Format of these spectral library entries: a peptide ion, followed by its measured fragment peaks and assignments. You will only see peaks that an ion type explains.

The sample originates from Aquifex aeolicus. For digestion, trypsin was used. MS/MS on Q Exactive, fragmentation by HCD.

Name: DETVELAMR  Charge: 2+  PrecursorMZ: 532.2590
619.32 999 (y5)
819.44 648 (y7)
217.08 522 (a2)
718.39 498 (y6)
245.08 492 (b2)
490.28 375 (y4)
328.11 317 (b3-18)
215.14 250 (internal EL-28)
173.13 197 (internal TV-28)
377.20 195 (y3)
346.12 192 (b3)
243.13 178 (internal EL)
175.12 146 (y1)
201.12 115 (internal TV)
601.31 72 (y5-18)
427.18 71 (b4-18)
306.16 68 (y2)
229.12 56 (internal VE)
183.11 54 (internal TV-18)
330.17 46 (internal ETV)
289.13 35 (y2-17)
360.17 31 (y3-17)
801.43 31 (y7-18)
312.16 30 (internal ETV-18)
158.09 28 (y1-17)
314.17 26 (internal ELA)
Match confidence: 0.99

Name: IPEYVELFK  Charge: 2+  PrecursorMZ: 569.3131
512.77 999 (y8^2+)
798.44 473 (y6)
927.48 417 (y7)
1024.53 296 (y8)
227.10 285 (internal PE)
199.11 234 (internal PE-28)
294.18 128 (y2)
731.36 122 (b6)
635.38 106 (y5)
390.17 104 (internal PEY)
536.31 96 (y4)
183.15 92 (a2)
233.16 90 (internal LF-28)
407.27 89 (y3)
618.28 88 (internal PEYVE)
261.16 62 (internal LF)
211.14 60 (b2)
392.18 51 (internal EYV)
909.47 46 (y7-18)
215.14 42 (internal EL-28)
503.77 42 (y8-18^2+)
201.12 36 (internal VE-28)
505.27 34 (internal YVEL)
703.37 29 (a6)
342.20 29 (internal VEL)
521.22 27 (internal EYVE)
518.29 26 (y4-18)
243.13 24 (internal EL)
229.12 23 (internal VE)
263.14 22 (internal YV)
340.19 18 (b3)
235.14 16 (internal YV-28)
Match confidence: 0.99

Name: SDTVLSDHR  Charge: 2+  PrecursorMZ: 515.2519
627.32 999 (y5)
312.18 964 (y2)
304.11 424 (b3)
286.10 402 (b3-18)
726.39 296 (y6)
203.07 284 (b2)
173.13 235 (internal TV-28)
175.12 213 (y1)
385.17 192 (b4-18)
827.44 181 (y7)
201.12 114 (internal TV)
175.07 110 (a2)
414.22 73 (y7^2+)
403.18 66 (b4)
314.16 65 (y5^2+)
427.21 63 (y3)
405.22 59 (y7-18^2+)
609.31 53 (y5-18)
363.70 45 (y6^2+)
375.19 42 (a4)
298.14 35 (internal DTV-18)
183.11 33 (internal TV-18)
294.17 33 (y2-18)
276.12 33 (a3)
217.08 28 (internal DT)
471.74 26 (y8^2+)
506.25 25 (prec-18^2+)
185.16 25 (internal VL-28)
496.23 25 (y4-18)
462.73 24 (y8-18^2+)
199.07 19 (internal DT-18)
316.15 16 (internal DTV)
708.38 16 (y6-18)
810.42 15 (y7-17)
295.15 14 (y2-17)
158.09 14 (y1-17)
709.37 14 (y6-17)
213.16 14 (internal VL)
809.43 14 (y7-18)
Match confidence: 0.99

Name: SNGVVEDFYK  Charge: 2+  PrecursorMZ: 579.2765
800.38 999 (y6)
259.10 441 (b3)
956.47 349 (y8)
202.08 321 (b2)
701.31 307 (b7)
310.18 176 (y2)
457.24 162 (b5)
899.46 148 (y7)
185.06 145 (b2-17)
572.27 138 (y4)
344.15 107 (internal VED)
241.09 107 (b3-18)
341.15 81 (b4-17)
358.17 73 (b4)
330.18 66 (a4)
Match confidence: 0.99

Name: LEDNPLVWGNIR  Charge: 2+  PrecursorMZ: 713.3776
645.35 999 (y5)
954.55 888 (y8)
744.41 535 (y6)
459.27 363 (y4)
1183.62 307 (y10)
215.14 273 (a2)
243.13 233 (b2)
857.50 217 (y7)
552.23 160 (b5-17)
1068.59 148 (y9)
358.16 141 (b3)
477.78 119 (y8^2+)
472.20 97 (b4)
211.14 84 (internal PL)
183.15 82 (internal PL-28)
175.12 74 (y1)
455.18 63 (b4-17)
310.21 58 (internal PLV)
665.31 58 (b6-17)
628.32 57 (y5-17)
569.25 57 (b5)
230.08 50 (internal DN)
359.12 44 (internal EDN)
341.11 44 (internal EDN-18)
440.21 41 (internal DNPL)
1312.66 40 (y11)
682.34 35 (b6)
402.25 32 (y3)
202.08 30 (internal DN-28)
288.20 28 (y2)
1295.64 28 (y11-17)
327.13 26 (internal DNP)
444.21 26 (a4)
325.19 25 (internal NPL)
764.39 25 (b7-17)
937.53 24 (y8-17)
781.41 22 (b7)
227.07 21 (internal ED-18)
551.24 21 (b5-18)
245.08 19 (internal ED)
1166.60 18 (y10-17)
1051.56 17 (y9-17)
385.22 16 (y3-17)
228.13 16 (internal NI)
Match confidence: 0.99